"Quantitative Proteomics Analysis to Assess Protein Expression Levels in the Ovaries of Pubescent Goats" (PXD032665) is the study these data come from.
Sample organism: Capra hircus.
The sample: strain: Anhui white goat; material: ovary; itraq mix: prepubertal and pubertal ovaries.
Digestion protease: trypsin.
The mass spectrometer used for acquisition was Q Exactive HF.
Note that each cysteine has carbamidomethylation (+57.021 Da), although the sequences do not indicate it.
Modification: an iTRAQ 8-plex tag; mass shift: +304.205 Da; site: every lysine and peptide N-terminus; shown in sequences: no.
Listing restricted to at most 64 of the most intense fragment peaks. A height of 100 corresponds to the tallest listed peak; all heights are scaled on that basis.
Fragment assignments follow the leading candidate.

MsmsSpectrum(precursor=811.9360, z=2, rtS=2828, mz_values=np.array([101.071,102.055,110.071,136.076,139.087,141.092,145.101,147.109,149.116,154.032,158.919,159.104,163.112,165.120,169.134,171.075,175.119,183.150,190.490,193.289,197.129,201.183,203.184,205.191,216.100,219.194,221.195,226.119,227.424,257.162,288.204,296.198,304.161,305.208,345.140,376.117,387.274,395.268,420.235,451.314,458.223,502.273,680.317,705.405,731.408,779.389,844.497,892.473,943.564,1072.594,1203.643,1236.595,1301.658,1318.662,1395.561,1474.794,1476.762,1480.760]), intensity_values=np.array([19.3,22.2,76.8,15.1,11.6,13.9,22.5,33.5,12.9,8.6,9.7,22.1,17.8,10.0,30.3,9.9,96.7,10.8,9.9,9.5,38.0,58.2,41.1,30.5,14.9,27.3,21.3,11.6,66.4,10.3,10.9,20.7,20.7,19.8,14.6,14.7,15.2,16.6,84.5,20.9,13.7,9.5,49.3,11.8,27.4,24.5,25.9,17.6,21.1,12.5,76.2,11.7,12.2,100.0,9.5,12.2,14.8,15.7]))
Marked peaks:
immonium Q	101.071
immonium E	102.055
y1	175.119
y2-17	257.162
SQE internal	345.140
y3	387.274
b1	420.235
LSQE internal	458.223
b3	680.317
y6	731.408
b4	779.389
y7	844.497
b5	892.473
y8	943.564
y9	1072.594
y10	1203.643
b8	1236.595
Proposed peptides:
- DMEVLSQEIVR [0.99]
Modifications: only the fixed ones | Calculated monoisotopic mass: 1621.8652 Da | Precursor error: -4.8 ppm | Backbone bonds with an ion: 7 of 10 | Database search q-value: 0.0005 | Stretches of unproven order: S6-E8, I9-V10